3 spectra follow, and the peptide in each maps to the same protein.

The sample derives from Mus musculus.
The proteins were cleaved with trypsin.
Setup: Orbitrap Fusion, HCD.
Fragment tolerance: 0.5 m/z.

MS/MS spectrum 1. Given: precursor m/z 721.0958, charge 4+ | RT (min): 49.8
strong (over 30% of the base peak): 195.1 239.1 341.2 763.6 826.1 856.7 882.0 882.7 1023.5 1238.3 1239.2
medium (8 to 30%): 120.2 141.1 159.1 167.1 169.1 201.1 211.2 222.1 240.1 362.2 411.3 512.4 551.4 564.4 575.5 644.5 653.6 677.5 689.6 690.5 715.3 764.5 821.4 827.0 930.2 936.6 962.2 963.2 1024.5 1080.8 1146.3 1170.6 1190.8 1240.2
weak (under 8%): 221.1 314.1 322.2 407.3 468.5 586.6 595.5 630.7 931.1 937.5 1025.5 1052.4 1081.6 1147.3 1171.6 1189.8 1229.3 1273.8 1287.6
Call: THPAPSMGSLRNEFWFSDGSLSDKSK
Confidence: 99%
Fragment ions: 362.2 [y3] | 564.4 [y5] | 677.5 [y6] | 764.5 [y7] | 821.4 [y8] | 411.3 [y8^2] | 936.6 [y9] | 1023.5 [y10] | 512.4 [y10^2] | 1170.6 [y11] | 1080.8 [y19^2] | 1146.3 [y20^2] | 1189.8 [y21^2] | 1238.3 [y22^2] | 826.1 [y22^3] | 1273.8 [y23^2] | 882.0 [y24^3] | 239.1 [b2] | 407.3 [b4] | 763.6 [b14^2] | 856.7 [b15^2] | 930.2 [b16^2] | 1229.3 [y22-H2O^2] | 221.1 [b2-H2O] | 211.2 [a2] | 159.1 [W immonium] | 937.5 [y9 iso1] | 1024.5 [y10 iso1] | 1171.6 [y11 iso1]

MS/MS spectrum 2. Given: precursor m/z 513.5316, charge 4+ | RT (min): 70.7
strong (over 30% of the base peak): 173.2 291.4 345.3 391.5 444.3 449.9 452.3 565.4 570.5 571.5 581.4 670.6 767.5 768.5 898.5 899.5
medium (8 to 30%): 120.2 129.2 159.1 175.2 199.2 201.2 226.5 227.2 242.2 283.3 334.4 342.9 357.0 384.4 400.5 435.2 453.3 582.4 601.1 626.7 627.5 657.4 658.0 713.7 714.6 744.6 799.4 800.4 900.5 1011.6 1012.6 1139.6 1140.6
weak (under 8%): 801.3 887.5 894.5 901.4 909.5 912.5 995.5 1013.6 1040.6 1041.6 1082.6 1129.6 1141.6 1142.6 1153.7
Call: KDAHLFSIGAIMWHVVAR
Confidence: 99%
Fragment ions: 175.2 [y1] | 345.3 [y3] | 173.2 [y3^2] | 444.3 [y4] | 581.4 [y5] | 291.4 [y5^2] | 767.5 [y6] | 384.4 [y6^2] | 898.5 [y7] | 449.9 [y7^2] | 1011.6 [y8] | 1082.6 [y9] | 1139.6 [y10] | 570.5 [y10^2] | 670.6 [y12^2] | 452.3 [b4] | 565.4 [b5] | 283.3 [b5^2] | 357.0 [b6^2] | 799.4 [b7] | 400.5 [b7^2] | 912.5 [b8] | 1040.6 [b10] | 1153.7 [b11] | 435.2 [b4-NH3] | 626.7 [y11^2 or b17^3] | 120.2 [F immonium] | 159.1 [W immonium] | 453.3 [b4 iso1] | 582.4 [y5 iso1] | 768.5 [y6 iso1] | 899.5 [y7 iso1] | 1012.6 [y8 iso1] | 1041.6 [b10 iso1] | 1140.6 [y10 iso1]

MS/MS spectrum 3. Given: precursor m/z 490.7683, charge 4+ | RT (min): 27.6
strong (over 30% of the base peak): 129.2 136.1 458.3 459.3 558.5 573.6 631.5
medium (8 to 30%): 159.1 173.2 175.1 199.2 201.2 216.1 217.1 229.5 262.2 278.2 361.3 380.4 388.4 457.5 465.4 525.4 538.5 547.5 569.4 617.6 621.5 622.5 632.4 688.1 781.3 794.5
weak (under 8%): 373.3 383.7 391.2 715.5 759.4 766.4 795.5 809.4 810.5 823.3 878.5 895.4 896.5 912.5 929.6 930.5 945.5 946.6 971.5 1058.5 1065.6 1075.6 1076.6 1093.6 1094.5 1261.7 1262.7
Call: NTTWHRVPTPALQPVSR
Confidence: 99%
Fragment ions: 175.1 [y1] | 262.2 [y2] | 361.3 [y3] | 458.3 [y4] | 1065.6 [y10] | 216.1 [b2] | 895.4 [b7] | 1093.6 [b9] | 547.5 [b9^2] | 1261.7 [b11] | 631.5 [b11^2] | 688.1 [b12^2] | 569.4 [y5-NH3] | 199.2 [b2-NH3] | 878.5 [b7-NH3] | 1075.6 [b9-H2O] | 538.5 [b9-H2O^2] | 622.5 [b11-H2O^2] | 159.1 [W immonium] | 459.3 [y4 iso1] | 896.5 [b7 iso1] | 1094.5 [b9 iso1]

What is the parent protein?
Signal-induced proliferation-associated 1-like protein 2 (Sipa1l2, Q80TE4).